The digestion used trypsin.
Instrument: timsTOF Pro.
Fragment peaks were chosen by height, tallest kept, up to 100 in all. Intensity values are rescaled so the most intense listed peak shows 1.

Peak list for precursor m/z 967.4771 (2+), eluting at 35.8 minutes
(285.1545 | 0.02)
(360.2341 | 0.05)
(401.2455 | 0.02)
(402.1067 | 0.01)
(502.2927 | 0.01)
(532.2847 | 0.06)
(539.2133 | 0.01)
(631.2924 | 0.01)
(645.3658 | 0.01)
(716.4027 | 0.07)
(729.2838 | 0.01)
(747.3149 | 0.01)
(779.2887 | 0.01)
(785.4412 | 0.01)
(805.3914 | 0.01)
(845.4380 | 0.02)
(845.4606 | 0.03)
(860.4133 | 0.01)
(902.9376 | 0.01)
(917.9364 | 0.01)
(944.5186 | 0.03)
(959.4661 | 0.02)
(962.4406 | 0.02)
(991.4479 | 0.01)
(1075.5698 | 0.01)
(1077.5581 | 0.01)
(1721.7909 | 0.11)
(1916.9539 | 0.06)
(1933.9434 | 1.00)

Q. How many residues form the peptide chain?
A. It contains 18 residues.

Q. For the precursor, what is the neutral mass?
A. 1932.940 Da, i.e. (m/z − 1.00728) × 2.

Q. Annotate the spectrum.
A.
ion	m/z
ING internal	285.1545
y3	360.2341
y5	532.2847
b6	631.2924
y6	645.3658
y7	716.4027
b7-NH3	729.2838
y8	845.4380
y17^2	917.9364
y9	944.5186
y10	1075.5698
y16	1721.7909
prec	1933.9434

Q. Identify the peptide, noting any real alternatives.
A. VINGC(cam)SDLMVEALGDKGR (0.99)

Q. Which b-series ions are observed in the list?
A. b6.

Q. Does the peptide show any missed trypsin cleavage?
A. Cleavage was missed after K16, for a total of 1.

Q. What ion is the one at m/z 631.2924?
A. That's b6 at m/z 631.2924, in other words the first 6 residues (VINGCS), charge 1+.